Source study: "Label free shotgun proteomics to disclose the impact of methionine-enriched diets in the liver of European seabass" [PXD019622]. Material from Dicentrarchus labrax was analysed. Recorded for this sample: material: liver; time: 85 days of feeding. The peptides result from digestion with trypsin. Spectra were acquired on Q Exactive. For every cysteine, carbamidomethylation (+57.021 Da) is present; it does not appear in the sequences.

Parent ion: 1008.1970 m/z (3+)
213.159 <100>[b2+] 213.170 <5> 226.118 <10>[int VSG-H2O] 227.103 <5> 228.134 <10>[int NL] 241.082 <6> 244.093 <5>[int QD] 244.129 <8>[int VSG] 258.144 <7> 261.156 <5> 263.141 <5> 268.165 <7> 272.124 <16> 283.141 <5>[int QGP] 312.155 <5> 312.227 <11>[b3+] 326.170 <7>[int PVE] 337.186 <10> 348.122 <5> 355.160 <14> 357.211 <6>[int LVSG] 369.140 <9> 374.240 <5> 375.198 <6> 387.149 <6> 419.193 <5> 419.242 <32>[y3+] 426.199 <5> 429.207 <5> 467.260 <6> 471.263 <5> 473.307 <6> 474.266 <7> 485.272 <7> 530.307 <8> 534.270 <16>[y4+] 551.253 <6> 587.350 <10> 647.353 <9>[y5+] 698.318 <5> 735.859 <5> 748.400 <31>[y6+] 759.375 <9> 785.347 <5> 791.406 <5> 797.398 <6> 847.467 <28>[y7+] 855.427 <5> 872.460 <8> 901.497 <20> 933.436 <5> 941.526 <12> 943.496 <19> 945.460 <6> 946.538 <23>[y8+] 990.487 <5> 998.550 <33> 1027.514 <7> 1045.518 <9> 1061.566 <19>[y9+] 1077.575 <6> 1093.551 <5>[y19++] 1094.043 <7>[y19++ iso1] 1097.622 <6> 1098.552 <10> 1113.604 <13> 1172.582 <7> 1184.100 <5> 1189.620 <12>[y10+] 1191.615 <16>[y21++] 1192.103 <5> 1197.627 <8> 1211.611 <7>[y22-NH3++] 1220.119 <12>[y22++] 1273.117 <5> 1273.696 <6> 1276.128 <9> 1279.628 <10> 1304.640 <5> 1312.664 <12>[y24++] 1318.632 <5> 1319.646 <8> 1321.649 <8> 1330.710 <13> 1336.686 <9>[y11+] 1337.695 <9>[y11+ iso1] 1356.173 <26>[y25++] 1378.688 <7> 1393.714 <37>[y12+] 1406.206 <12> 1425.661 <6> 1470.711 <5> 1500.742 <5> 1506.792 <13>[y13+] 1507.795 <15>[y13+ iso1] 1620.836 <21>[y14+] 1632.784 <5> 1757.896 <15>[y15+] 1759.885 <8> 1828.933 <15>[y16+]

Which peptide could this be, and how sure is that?
VLVSGQGPVEEVAHNLGFQDVVTIDMLR (prob. 99%)

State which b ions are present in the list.
b2 and b3.

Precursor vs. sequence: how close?
m/z (calc) = 1008.1937; error = +3.2 ppm.

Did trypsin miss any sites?
Missed cleavages: none.

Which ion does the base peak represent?
The signal at m/z 213.159 corresponds to b2+, namely the first 2 residues (VL), charge 1+.